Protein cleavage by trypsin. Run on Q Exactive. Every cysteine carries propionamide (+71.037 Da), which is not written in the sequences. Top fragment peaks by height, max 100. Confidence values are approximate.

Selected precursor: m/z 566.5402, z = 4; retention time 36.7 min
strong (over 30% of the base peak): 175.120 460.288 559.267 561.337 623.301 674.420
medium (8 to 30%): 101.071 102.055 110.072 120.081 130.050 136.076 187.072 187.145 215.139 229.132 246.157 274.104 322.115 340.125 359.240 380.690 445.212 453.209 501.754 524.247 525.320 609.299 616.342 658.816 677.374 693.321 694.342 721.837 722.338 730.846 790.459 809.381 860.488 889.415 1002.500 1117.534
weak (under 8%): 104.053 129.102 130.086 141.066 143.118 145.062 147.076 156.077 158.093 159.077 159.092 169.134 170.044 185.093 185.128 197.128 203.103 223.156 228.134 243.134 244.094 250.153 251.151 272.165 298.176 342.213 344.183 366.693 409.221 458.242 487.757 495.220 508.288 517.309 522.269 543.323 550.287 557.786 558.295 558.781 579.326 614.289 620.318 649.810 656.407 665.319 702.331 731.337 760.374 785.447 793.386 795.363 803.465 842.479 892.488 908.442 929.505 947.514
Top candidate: SDHIAVHEIDQASGELTTLAR
Confidence: 0.99
Other candidates: none in contention
Calculated mass: 2262.1240 Da
Intensity explained: 75%
Cleavages seen: 17 of 20
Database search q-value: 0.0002
Stretches of unproven order: S1-H3, V6-H7
Fragment matches:
Q immonium: 101.07
E immonium: 102.06
H immonium: 110.07
int. AS-H2O: 141.07
int. SG: 145.06
y1-NH3: 158.09
int. AS: 159.08
y1: 175.12
int. TT-H2O: 185.09
int. IA: 185.13
int. GE: 187.07
int. LT-CO: 187.15
int. LT-H2O: 197.13
int. TT: 203.10
int. LT: 215.14
int. HI-CO: 223.16
y2-NH3: 229.13
int. EI: 243.13
int. DQ: 244.09
y2: 246.16
int. HI: 251.15
y5-H2O++: 272.17
int. SGE: 274.10
b3-H2O: 322.12
b3: 340.13
y3-NH3: 342.21
int. ELT: 344.18
y3: 359.24
b7++: 380.69
b8++: 445.21
b4: 453.21
y4: 460.29
int. HEID: 495.22
b9++: 501.75
b5: 524.25
y5-H2O: 543.32
b10++: 559.27
y5: 561.34
b11-H2O++: 614.29
b11++: 623.30
b12-H2O++: 649.81
y6-H2O: 656.41
b12++: 658.82
y6: 674.42
b13-H2O++: 693.32
b13++: 702.33
b14-H2O++: 721.84
b14-H2O++ 13C: 722.34
b14++: 730.85
b7: 760.37
y7-H2O: 785.45
b15++: 795.36
y7: 803.47
y8-H2O: 842.48
y8: 860.49
b8: 889.42
y9-H2O: 929.51
y9: 947.51
b9: 1002.50
b10: 1117.53